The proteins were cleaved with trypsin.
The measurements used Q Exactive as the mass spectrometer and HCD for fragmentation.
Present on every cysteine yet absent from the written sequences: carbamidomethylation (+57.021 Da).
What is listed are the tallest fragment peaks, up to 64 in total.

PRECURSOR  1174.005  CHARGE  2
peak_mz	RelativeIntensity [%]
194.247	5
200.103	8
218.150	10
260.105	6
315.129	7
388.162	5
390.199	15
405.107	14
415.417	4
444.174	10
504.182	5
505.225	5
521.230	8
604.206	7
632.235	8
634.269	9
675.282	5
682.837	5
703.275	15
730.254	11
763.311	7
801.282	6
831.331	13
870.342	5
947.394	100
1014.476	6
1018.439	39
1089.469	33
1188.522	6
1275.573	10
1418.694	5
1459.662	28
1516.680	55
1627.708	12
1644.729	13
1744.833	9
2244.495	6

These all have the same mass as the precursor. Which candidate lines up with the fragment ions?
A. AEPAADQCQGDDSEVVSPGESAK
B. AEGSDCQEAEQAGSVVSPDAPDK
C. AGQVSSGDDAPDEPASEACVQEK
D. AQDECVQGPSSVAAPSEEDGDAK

D fits best. Matches among the b and y ions: 1 for A, 0 for B, 1 for C and 18 for D.

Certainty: 99%
Fragment ions:
947.394	y9
1516.680	y16
1018.439	y10
1089.469	y11
1459.662	y15
703.275	b6
390.199	y4
405.107	internal DEC
1644.729	y17
831.331	b7
1627.708	y17-NH3
218.150	y2
444.174	b4
1275.573	y13
634.269	y6
200.103	b2
604.206	b5
763.311	y7
315.129	b3
260.105	internal CV
675.282	a6
505.225	y5
870.342	b8-H2O